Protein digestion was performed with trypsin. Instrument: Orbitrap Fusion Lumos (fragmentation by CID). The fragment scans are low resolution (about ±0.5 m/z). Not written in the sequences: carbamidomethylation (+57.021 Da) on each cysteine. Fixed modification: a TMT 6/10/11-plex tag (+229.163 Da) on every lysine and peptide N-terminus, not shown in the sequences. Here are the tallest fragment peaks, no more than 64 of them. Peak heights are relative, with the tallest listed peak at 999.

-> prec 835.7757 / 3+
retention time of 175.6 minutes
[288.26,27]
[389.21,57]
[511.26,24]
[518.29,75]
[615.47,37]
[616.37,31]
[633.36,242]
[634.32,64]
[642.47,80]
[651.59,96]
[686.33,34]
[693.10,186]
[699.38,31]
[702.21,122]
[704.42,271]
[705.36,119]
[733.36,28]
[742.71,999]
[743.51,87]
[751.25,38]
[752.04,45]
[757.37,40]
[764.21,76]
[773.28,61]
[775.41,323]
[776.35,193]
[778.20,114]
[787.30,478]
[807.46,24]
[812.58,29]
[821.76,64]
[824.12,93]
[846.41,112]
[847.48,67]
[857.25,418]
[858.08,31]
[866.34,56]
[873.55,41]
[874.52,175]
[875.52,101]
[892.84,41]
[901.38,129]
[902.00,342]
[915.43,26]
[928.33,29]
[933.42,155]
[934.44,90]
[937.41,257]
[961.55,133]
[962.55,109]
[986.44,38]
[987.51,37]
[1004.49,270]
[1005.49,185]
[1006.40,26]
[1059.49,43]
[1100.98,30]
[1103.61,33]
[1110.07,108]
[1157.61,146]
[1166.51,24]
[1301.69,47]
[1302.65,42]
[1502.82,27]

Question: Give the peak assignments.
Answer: y2 +LR at 288.26 | y3 +T at 389.21 | y4 +E at 518.29 | y5 +D at 633.36 | y6 +A at 704.42 | y7 +A at 775.41 | y8 +A at 846.41 | y9 +S at 933.42 | y10 +A at 1004.49 | y11 +V at 1103.61 | b4 at 642.47 | b6 +TM at 874.52 | b7 +S at 961.55 | b11 at 1301.69 | b11 2+ at 651.59 | b12 2+ +T at 702.21 | b14 2+ +VA at 787.30 | b17 2+ +SAA at 901.38 | b18 2+ +A at 937.41 | y6-H2O at 686.33 | y7-H2O at 757.37 | y9-H2O at 915.43 | y10-H2O at 986.44 | y17-H2O 2+ at 807.46 | b3-H2O at 511.26 | b12-H2O 2+ at 693.10 | b13-H2O 2+ at 742.71 | b14-H2O 2+ at 778.20 | b16-H2O 2+ at 857.25 | y5 M+1 at 634.32 | y6 M+1 at 705.36 | y7 M+1 at 776.35 | y8 M+1 at 847.48 | b6 M+1 at 875.52 | y9 M+1 at 934.44 | y10 M+1 at 1005.49 | b11 M+1 at 1302.65

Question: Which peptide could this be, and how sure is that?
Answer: VLSLTMSPDGATVASAAADETLR, 0.99